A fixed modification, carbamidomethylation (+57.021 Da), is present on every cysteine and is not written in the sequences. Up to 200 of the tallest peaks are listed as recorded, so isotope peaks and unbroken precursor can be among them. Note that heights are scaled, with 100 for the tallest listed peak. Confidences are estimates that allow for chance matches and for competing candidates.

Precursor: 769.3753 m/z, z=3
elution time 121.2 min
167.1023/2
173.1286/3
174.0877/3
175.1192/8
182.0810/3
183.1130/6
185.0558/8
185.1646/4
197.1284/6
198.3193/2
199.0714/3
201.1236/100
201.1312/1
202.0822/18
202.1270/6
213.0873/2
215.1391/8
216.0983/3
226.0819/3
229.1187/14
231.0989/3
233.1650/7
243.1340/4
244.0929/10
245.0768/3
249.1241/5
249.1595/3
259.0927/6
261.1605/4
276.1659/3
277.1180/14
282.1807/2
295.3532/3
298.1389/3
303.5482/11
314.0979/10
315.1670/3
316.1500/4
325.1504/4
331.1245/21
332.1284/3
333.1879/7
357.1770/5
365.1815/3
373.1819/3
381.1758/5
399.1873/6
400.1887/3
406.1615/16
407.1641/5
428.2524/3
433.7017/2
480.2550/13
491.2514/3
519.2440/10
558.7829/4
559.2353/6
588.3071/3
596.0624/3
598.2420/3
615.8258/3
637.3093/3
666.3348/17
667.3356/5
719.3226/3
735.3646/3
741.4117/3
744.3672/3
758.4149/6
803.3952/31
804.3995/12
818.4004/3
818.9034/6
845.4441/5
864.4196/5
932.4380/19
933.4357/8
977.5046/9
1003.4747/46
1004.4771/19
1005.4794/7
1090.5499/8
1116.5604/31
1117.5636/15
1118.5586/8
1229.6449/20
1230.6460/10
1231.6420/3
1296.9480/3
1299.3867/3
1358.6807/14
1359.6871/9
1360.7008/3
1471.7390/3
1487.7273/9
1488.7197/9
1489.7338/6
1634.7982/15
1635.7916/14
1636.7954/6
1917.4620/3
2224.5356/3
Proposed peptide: DISNEIFEELLAEHWFGTR, probability 99%
PTMs: none
Chemical formula: C105H152N26O33
Calculated mass: 2305.1015 Da
Backbone bonds with an ion: 16 of 18
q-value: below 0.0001
Order not fixed by the main ion series: D1-I2, N4-E5
Fragment annotation:
- 201.12: a2
- 1003.47: y8
- 803.40: y6
- 1116.56: y9
- 331.12: internal-SNE
- 1229.64: y10
- 932.44: y7
- 1004.48: y8 M+1
- 202.08: internal-SN
- 666.33: y5
- 406.16: internal-FEE
- 1117.56: y9 M+1
- 1634.80: y13
- 277.12: internal-FE
- 1358.68: y11
- 229.12: b2
- 1635.79: y13 M+1
- 480.26: y4
- 804.40: y6 M+1
- 519.24: internal-EIFE
- 1230.65: y10 M+1
- 244.09: internal-NE
- 1487.73: y12
- 1359.69: y11 M+1
- 1488.72: y12 M+1
- 215.14: internal-EI-CO
- 175.12: y1
- 933.44: y7 M+1
- 1118.56: y9 M+2
- 233.17: internal-IF-CO
- 1005.48: y8 M+2
- 333.19: y3
- 259.09: internal-EE
- 1489.73: y12 M+2
- 559.24: b5
- 202.13: a2 M+1
- 1636.80: y13 M+2
- 249.12: internal-FE-CO
- 407.16: internal-FEE M+1
- 357.18: internal-NEI
- 667.34: y5 M+1
- 261.16: internal-IF
- 243.13: internal-EI
- 558.78: y9++
- 316.15: b3
- 226.08: internal-NE-H2O
- 1231.64: y10 M+2
- 1360.70: y11 M+2
- 298.14: b3-H2O
- 744.37: y12++
- 216.10: internal-NE-CO
- 332.13: internal-SNE M+1
- 735.36: y12-H2O++
- 174.09: internal-SN-CO
- 276.17: y2
- 231.10: internal-EE-CO
- 315.17: internal-ISN

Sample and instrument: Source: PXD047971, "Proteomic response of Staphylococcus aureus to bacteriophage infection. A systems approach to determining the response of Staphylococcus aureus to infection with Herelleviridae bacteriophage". Taxon: Staphylococcus aureus. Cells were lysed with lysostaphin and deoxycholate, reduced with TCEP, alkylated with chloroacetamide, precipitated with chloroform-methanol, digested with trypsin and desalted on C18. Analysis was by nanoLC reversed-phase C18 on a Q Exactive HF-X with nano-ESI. Sample conditions: strain: SA191REV (sequence type 239); material: cells; medium: LB. The peptides come from proteins digested with trypsin.